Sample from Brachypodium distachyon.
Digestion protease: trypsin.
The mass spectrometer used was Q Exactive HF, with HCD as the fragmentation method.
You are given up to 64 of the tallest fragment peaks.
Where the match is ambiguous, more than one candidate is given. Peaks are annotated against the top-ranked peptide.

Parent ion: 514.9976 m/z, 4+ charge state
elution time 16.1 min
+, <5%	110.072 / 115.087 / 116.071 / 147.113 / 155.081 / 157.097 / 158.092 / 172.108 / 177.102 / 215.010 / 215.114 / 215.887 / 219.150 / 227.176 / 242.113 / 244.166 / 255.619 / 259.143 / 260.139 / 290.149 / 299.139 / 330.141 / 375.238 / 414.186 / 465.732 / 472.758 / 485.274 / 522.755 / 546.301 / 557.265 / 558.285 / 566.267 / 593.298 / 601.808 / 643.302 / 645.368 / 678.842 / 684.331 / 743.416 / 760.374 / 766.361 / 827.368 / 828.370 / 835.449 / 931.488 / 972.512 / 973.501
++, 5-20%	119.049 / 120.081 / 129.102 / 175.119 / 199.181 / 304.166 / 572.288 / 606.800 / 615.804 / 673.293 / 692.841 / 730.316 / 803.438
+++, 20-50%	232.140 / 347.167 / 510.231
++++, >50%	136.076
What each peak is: y1+ at 175.119 | y2+ at 232.140 | y3+ at 347.167 | y4+ at 510.231 | y4++ at 255.619 | y5+ at 673.293 | y6+ at 730.316 | y7+ at 827.368 | y7++ at 414.186 | b2+ at 157.097 | b3+ at 304.166 | b7+ at 835.449 | b8+ at 972.512 | b10++ at 572.288 | b11++ at 615.804 | b13++ at 692.841 | y1-NH3+ at 158.092 | y2-NH3+ at 215.114 | y3-NH3+ at 330.141 | b11-H2O++ at 606.800 | b13-NH3++ at 684.331 | a2+ at 129.102 | int(PG) at 155.081 | int(SPG) at 242.113 | imm. H at 110.072 | imm. F at 120.081 | imm. Y at 136.076
What it could be:
#1 VGFVFREHGNSPGYYDGR	almost certain, 99%
Chemical formula: C93H129N27O27 | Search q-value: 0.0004 | From protein: Ribulose bisphosphate carboxylase small subunit, chloroplastic (LOC100845819, I1I3X4) | Location: 94-111 | Protein's organism: Brachypodium distachyon | Measured neutral mass: 2055.961 Da